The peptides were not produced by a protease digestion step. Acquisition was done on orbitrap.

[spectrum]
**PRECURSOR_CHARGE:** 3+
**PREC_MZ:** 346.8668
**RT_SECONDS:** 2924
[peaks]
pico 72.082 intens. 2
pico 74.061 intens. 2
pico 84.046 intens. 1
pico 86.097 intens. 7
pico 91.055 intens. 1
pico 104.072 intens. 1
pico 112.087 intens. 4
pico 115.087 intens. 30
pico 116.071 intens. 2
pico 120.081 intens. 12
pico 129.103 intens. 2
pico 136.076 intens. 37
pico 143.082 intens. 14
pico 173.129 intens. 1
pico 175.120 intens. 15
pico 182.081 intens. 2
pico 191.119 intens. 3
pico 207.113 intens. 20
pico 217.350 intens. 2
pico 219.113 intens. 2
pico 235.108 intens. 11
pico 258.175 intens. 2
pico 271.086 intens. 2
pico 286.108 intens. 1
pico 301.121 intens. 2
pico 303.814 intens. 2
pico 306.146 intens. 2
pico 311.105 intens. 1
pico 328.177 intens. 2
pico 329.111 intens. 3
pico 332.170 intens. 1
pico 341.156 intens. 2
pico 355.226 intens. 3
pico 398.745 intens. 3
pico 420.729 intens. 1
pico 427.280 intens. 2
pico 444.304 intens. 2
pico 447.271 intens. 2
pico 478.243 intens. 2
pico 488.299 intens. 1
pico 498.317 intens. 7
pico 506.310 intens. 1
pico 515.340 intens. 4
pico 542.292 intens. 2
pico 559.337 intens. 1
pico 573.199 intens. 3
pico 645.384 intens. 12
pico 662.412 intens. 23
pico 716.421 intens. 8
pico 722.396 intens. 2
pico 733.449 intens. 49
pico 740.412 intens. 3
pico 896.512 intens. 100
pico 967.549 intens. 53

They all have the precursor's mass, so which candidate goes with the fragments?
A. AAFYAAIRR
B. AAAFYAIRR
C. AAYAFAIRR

Choice C, AAYAFAIRR. b and y ions matched: 7 for A, 7 for B and 10 for C.

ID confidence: 0.99
Peak identities:
immonium L/I: 86.097
immonium R-NH3: 112.087
a2: 115.087
immonium F: 120.081
immonium Y: 136.076
b2: 143.082
y1: 175.120
internal-AF-CO: 191.119
internal-AY-CO: 207.113
internal-AF: 219.113
internal-AY: 235.108
y4++: 258.175
b3: 306.146
y3-NH3: 427.280
y3: 444.304
internal-FAIR: 488.299
y4-NH3: 498.317
y4: 515.340
y5-NH3: 645.384
y5: 662.412
y6-NH3: 716.421
y6: 733.449
y7: 896.512
y8: 967.549